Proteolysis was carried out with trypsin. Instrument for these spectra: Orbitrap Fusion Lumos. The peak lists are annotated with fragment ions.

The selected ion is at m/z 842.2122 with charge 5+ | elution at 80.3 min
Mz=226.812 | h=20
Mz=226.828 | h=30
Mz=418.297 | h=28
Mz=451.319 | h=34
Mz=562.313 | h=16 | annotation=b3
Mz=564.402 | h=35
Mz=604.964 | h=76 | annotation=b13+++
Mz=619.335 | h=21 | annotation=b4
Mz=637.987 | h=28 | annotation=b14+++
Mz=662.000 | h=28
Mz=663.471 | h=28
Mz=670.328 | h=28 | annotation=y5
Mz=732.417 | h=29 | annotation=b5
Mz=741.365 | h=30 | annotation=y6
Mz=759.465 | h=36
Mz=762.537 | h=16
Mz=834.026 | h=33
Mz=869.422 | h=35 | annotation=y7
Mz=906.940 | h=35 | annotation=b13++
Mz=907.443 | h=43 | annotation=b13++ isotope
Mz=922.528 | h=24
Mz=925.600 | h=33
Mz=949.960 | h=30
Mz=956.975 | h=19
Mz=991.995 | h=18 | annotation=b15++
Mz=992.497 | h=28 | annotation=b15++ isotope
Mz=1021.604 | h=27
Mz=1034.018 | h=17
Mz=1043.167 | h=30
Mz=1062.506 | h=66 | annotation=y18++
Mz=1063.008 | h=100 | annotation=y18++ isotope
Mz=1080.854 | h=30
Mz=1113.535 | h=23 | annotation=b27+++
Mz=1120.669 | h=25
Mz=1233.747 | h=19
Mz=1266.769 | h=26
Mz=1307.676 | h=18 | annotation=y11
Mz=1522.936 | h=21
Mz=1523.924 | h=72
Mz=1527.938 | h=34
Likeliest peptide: [+304.2071]-AADGLWEEHRVEDVATPEGFDRDPELVQAFYNAR
ID confidence: highly likely, 90%
Molecular formula: C180[13C]7H277N49[15N]2O60; Calculated monoisotopic mass: 4206.0367 Da; Explained intensity: 46%; Bonds covered: 11 of 33; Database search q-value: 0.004; Residues whose order the peaks leave open: A1-D3, W6-D13, P17-D23, P24-V27, F30-R34
Further peaks fit a co-eluting peptide: [+304.2071]-INQVYVVLK[+304.2071] [z=2] - 451.319 y1, 564.402 y2, 663.471 y3, 759.465 b4, 762.537 y4, 922.528 b5, 925.600 y5, 1120.669 b7, 1233.747 b8, 1266.769 y8